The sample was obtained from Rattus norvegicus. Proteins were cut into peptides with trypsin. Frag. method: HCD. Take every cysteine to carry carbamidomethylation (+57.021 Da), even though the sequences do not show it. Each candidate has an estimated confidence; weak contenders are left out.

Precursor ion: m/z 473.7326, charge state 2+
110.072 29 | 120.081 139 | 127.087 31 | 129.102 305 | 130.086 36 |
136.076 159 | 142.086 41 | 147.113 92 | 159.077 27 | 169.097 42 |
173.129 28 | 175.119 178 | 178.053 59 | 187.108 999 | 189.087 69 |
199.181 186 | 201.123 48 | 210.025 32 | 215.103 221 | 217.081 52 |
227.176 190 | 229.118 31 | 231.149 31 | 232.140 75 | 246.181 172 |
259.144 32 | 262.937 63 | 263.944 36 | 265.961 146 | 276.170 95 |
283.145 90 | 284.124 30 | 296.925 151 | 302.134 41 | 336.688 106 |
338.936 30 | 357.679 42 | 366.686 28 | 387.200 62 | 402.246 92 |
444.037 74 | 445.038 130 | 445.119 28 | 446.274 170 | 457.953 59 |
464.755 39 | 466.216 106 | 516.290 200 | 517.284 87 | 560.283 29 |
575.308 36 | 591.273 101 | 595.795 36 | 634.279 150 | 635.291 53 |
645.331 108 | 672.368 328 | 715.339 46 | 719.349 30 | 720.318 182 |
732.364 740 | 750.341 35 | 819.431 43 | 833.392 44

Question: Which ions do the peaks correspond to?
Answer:
- y1 +R, 175.119
- y2 +G, 232.140
- y4 +GI, 402.246
- y5 +N, 516.290
- y6 +E, 645.331
- y7 +S, 732.364
- y7++, 366.686
- b2 +DV, 215.103
- b3 +S, 302.134
- y7-H2O++, 357.679
- b3-H2O, 284.124
- a2, 187.108

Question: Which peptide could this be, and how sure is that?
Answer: DVSENGIGR (0.99)

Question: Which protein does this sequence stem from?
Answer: Ankyrin 3 (Ank3, A0ABK0M8U1), residues 2475 to 2483.

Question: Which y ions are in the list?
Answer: y1, y2, y4, y5, y6 and y7.

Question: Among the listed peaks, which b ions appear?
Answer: b2 and b3.

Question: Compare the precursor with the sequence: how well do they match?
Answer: Against the calculated m/z of 473.7331, the error is -1.0 ppm.